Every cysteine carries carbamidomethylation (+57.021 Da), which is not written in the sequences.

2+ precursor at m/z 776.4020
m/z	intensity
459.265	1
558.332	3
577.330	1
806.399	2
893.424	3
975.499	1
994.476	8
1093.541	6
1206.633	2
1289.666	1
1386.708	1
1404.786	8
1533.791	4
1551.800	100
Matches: {"FPTLVTSNDSLTEK": 0.90}
Elemental formula: C68H110N16O25
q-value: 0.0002
Measured neutral mass: 1550.789 Da
Stretches of unproven order: F1-T3, N8-D9, S10-K14
Fragment assignments:
459.265	1	b4
558.332	3	b5
577.330	1	y5
806.399	2	y7
893.424	3	y8
975.499	1	b9
994.476	8	y9
1093.541	6	y10
1206.633	2	y11
1289.666	1	y12-H2O
1386.708	1	y13-H2O
1404.786	8	unknown
1533.791	4	unknown
1551.800	100	p

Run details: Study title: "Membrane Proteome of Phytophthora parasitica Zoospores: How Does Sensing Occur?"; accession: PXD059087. Sample from Phytophthora nicotianae. Experimental condition: material: zoospore flagella membrane fraction; time: zoospore stage; medium: V8 liquid medium, then 2% water agar for 7 days, zoospores released in water; extract: membrane-enriched (Mem-PER), SDS-PAGE gel band in-gel tryptic digest. Enzymatic digestion was performed using trypsin. Instrument = timsTOF Pro.